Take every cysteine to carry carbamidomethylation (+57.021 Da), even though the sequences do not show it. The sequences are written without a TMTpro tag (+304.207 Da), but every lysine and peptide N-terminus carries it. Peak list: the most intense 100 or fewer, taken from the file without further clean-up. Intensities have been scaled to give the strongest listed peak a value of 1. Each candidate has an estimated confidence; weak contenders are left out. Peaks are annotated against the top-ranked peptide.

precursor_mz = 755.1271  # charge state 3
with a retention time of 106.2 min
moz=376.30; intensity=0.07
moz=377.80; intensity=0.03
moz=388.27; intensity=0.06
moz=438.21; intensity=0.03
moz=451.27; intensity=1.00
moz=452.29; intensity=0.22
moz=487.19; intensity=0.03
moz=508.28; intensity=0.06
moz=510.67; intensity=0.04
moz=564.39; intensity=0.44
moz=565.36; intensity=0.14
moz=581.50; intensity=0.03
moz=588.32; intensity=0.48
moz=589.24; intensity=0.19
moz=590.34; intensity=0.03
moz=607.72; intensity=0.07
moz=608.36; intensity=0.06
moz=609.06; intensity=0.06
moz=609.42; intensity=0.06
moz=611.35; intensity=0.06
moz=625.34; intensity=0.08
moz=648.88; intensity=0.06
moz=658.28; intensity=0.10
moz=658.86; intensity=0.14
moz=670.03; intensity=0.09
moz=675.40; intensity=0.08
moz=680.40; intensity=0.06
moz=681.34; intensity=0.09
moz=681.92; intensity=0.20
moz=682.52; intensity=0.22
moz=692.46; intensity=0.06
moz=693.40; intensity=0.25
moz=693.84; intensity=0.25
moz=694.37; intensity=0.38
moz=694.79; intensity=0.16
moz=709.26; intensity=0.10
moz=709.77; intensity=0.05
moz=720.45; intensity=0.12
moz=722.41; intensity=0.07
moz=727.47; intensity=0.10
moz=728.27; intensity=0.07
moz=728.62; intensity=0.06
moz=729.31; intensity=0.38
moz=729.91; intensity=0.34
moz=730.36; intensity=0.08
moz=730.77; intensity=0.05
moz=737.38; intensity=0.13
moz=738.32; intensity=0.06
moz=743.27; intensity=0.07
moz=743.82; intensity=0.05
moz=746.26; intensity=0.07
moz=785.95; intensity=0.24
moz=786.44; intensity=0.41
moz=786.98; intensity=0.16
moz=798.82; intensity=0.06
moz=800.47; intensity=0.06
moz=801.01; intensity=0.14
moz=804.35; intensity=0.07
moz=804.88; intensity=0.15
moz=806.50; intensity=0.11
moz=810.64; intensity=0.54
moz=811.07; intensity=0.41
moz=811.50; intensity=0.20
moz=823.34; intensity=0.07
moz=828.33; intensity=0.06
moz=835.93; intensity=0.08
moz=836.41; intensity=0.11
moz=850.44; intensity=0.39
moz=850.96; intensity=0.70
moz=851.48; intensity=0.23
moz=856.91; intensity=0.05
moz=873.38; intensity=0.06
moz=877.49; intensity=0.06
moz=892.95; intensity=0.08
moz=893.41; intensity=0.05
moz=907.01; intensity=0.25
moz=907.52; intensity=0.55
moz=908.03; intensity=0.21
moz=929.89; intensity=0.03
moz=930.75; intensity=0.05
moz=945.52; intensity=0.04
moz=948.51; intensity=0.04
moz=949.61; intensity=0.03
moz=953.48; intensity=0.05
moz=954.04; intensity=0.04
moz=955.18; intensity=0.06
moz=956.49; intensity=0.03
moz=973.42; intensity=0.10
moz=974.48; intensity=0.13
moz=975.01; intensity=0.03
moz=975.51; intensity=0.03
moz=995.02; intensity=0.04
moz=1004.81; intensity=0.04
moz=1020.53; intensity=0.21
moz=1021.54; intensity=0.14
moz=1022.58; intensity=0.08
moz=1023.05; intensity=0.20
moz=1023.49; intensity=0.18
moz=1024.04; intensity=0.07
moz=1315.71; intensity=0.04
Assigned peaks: 451.27 = y1 | 564.39 = y2 | 693.40 = y3 | 806.50 = y4 | 877.49 = y5 | 948.51 = y6 | 873.38 = b6 | 1020.53 = b7 | 1315.71 = b10 | 658.86 = b10^2 | 694.37 = b11^2 | 729.31 = b12^2 | 786.44 = b13^2 | 850.96 = b14^2 | 907.52 = b15^2 | 675.40 = y3-H2O | 892.95 = y14-H2O^2 | 720.45 = b12-H2O^2 | 376.30 = a1 | 452.29 = y1+i | 565.36 = y2+i | 1021.54 = b7+i
Ranked matches:
  VGNANLFPVVAALELK (confidence 0.99)
PTMs: only the fixed ones; Molecular formula: C93[13C]14H177N21[15N]4O27; Calculated monoisotopic mass: 2262.3597 Da; Backbone bonds with an ion: 8 of 15; Measured neutral mass: 2262.359 Da

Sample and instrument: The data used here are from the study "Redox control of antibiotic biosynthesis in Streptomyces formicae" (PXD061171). Organism(s): Streptomyces formicae. Sample details: material: whole-cell biomass; medium: SFM agar; time: 5 days growth. Proteins were digested with trypsin. Fragmentation: CID; instrument: Orbitrap Eclipse. Expect fragment mass errors of up to 0.5 m/z.